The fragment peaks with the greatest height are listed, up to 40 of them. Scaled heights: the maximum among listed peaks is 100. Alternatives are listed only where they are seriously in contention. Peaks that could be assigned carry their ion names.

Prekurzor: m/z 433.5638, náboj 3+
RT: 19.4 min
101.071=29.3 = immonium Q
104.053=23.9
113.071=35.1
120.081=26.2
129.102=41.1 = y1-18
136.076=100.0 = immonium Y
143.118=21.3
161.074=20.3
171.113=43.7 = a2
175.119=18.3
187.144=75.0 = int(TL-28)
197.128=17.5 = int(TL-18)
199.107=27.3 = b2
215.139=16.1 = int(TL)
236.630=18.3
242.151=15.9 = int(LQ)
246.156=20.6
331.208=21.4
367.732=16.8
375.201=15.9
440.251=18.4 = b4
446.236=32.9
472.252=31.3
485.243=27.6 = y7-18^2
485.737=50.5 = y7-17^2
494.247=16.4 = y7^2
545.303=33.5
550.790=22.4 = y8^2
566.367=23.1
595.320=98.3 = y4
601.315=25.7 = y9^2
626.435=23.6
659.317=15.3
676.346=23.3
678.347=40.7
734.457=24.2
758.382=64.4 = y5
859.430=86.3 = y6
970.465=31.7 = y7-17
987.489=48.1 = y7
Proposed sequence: PTLQTYYREK
ID confidence: confident
Modified residues: none
Calculated monoisotopic mass: 1297.6667 Da
Error: +2.2 ppm
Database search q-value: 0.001
Source protein: Large ribosomal subunit protein uL5 (rplE, B2UQM3)
Protein positions: 4-13
Taxon: Akkermansia muciniphila
Neutral mass: 1297.670 Da
Residues whose order the peaks leave open: Y7-K10

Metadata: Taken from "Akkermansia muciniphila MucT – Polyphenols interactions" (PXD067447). Taxonomy: Akkermansia muciniphila ATCC BAA-835. Conditions of this sample: strain: MucT (ATCC BAA-835); material: cells; medium: basal medium; treatment: vehicle control; time: 12 h. Digested with trypsin. Instrument = Orbitrap Exploris 480; fragmentation = HCD.